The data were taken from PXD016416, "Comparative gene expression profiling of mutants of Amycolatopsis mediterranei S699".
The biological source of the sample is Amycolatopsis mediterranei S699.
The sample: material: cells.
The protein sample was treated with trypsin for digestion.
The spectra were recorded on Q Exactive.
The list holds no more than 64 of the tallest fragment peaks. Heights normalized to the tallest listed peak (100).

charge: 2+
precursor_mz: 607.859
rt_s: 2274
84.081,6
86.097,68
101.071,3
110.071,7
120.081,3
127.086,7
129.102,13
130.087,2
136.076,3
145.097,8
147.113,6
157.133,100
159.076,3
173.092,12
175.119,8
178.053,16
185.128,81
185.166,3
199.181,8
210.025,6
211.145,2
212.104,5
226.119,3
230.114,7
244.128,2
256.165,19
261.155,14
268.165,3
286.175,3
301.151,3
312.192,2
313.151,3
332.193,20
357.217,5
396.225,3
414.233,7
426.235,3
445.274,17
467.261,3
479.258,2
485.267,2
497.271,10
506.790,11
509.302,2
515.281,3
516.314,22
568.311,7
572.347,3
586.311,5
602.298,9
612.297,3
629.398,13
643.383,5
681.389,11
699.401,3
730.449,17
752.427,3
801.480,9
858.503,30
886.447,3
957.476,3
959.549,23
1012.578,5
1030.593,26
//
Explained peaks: imm(K-NH3) = 84.081, imm(L/I) = 86.097, y1-H2O = 129.102, y1-NH3 = 130.087, internal-AT-CO = 145.097, y1 = 147.113, a2 = 157.133, internal-TG = 159.076, internal-AT = 173.092, b2 = 185.128, internal-ATG-H2O = 212.104, internal-ATG = 230.114, y2-NH3 = 244.128, b3 = 256.165, y2 = 261.155, internal-LAT-H2O = 268.165, internal-LAT = 286.175, internal-ATGA = 301.151, y3 = 332.193, b4 = 357.217, b5-H2O = 396.225, b5 = 414.233, y4 = 445.274, b6-H2O = 467.261, b6 = 485.267, y11-H2O^2 = 506.790, y5 = 516.314, b7-H2O = 568.311, y12^2 = 572.347, b7 = 586.311, y6 = 629.398, b8-H2O = 681.389, b8 = 699.401, y7 = 730.449, b9-H2O = 752.427, y8 = 801.480, y9 = 858.503, y10 = 959.549, y11-H2O = 1012.578, y11 = 1030.593
Best hit: ALATGATLALANK
Match confidence: 99%
PTMs: none
Theoretical neutral mass: 1213.7030 Da
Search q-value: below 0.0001
Protein: 1-deoxy-D-xylulose 5-phosphate reductoisomerase (dxr, A0A9R0NTX6)
Protein positions: 119-131
Precursor neutral mass: 1213.703 Da